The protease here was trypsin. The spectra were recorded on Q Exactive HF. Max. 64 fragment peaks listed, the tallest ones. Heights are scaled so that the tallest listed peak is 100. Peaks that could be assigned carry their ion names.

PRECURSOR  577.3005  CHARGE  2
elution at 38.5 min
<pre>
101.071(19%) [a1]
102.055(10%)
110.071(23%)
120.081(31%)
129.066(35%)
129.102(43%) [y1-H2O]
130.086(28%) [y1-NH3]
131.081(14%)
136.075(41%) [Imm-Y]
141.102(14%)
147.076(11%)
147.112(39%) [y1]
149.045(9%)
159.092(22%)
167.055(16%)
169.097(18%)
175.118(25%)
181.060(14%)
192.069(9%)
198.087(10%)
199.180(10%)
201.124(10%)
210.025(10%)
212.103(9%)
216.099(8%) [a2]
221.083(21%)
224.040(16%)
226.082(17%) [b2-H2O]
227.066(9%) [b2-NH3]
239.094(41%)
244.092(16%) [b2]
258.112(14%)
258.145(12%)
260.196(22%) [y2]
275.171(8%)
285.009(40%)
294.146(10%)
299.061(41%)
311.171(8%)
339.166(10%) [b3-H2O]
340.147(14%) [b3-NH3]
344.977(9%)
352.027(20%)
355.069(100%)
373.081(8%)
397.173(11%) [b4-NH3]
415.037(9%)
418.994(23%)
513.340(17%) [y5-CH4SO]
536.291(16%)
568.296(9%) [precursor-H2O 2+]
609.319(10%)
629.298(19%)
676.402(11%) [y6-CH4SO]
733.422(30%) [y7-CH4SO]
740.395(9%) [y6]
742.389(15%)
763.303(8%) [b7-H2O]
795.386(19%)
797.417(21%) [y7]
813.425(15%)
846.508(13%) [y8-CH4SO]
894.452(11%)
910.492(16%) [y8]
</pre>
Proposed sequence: QDLGYGM[Oxidation]LLK - 0.99
Modifications: oxidation on M7
Elemental formula: C51H84N12O16S
Mass error: +1.3 ppm
Explained intensity: 34%
Cleavages seen: 5 of 9
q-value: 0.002
Neutral mass: 1152.586 Da
Order taken from the database: Q1-D2, Y5-L8